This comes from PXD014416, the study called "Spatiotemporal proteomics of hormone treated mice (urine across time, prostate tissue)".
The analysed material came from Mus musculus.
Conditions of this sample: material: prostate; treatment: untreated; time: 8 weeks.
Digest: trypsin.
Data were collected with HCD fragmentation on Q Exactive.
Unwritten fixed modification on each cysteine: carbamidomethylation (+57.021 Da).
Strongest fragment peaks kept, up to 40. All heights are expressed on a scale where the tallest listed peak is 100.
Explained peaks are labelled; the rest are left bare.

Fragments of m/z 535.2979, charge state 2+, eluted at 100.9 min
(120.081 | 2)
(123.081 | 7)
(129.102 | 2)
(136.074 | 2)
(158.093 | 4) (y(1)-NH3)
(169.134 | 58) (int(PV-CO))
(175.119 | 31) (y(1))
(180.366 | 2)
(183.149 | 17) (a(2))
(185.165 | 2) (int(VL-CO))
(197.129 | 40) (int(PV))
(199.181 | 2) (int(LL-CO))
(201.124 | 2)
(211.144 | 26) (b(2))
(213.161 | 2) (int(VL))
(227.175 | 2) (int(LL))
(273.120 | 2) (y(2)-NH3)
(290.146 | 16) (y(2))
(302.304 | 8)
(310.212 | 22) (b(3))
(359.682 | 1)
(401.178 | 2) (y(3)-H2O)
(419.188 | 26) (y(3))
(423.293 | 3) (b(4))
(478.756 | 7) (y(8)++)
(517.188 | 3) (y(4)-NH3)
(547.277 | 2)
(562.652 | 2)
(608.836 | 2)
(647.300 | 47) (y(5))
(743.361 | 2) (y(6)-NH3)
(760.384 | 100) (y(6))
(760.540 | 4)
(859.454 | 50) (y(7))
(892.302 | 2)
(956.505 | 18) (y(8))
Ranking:
  LPVLLDEDR 0.99
PTMs: none
Elemental formula: C47H80N12O16
Error: -0.3 ppm
Explained intensity: 93%
Bond coverage: 7 of 8
From protein: Mucin-2 (Fcgbpl1, E9PVG8)
Organism: Mus musculus
Measured neutral mass: 1068.581 Da
Stretches of unproven order: L5-D6